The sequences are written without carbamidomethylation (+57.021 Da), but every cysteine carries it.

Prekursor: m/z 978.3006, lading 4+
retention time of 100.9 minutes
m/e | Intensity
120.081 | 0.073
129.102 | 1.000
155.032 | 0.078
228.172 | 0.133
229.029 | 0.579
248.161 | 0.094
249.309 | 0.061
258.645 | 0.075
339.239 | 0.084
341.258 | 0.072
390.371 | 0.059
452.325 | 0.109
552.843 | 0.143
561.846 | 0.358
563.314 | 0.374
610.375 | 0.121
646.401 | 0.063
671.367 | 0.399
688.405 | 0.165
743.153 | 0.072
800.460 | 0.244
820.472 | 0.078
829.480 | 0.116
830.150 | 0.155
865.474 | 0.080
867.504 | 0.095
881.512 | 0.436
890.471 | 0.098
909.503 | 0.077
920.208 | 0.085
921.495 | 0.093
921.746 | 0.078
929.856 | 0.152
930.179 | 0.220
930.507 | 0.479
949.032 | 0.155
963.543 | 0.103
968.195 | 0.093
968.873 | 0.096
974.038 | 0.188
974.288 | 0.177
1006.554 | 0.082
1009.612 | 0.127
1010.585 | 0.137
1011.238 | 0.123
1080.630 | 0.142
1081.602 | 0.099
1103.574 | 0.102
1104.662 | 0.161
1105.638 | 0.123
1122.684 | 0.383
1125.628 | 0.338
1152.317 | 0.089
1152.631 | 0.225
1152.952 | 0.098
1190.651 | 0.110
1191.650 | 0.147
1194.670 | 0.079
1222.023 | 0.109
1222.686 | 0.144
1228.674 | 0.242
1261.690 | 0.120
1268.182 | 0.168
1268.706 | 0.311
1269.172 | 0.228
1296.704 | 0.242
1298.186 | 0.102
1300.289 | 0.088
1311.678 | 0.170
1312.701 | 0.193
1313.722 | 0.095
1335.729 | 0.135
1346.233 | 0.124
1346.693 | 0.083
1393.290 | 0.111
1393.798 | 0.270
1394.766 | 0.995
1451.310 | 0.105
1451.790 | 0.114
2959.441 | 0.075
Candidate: KVLDSGAPIKIPVGPETLGRIMNVIGEPIDERGPIKT
Posterior probability: 90%
Alternatives: none found
Modified residues: none
Elemental formula: C174H297N47O52S
Precursor mass error: -0.7 ppm
Bonds covered: 15 of 36
Observed mass: 3909.173 Da
Order taken from the database: K1-V2, S5-A7, P8-I9, P15-V24, G26-E27, P28-D30, E31-I35, K36-T37
Marked peaks: y26^2 at 1394.77, y26^3 iso1 at 930.51, b9 at 881.51, b7 at 671.37, b11 at 1122.68, y10^2 at 563.31, b11^2 at 561.85, y10 at 1125.63, b27^2 iso1 at 1393.80, y7 at 800.46, y24^2 at 1296.70, y26^3 at 930.18, precursor-17^4 at 974.04, precursor-17^4 iso1 at 974.29, y12 at 1311.68, y23^2 at 1268.18, b14^2 at 688.41, b11-18 at 1104.66, b11-18^2 at 552.84, y30^3 at 1080.63, y28^3 at 1010.59, b2 at 228.17, b10 at 1009.61, y25^2 at 1346.23, b12^2 at 610.38, b24^3 at 829.48, b27^2 at 1393.29, y34^3 at 1190.65, int PIKI at 452.33, y27^2 at 1451.31, y2 at 248.16, y33^3 at 1152.32, int PIK at 339.24, b3 at 341.26

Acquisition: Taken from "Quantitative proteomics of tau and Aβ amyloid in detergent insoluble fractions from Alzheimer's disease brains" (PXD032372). The sample was prepared from Homo sapiens. Digestion of the proteins employed Lys-N. Spectra were recorded on Orbitrap Eclipse using HCD fragmentation.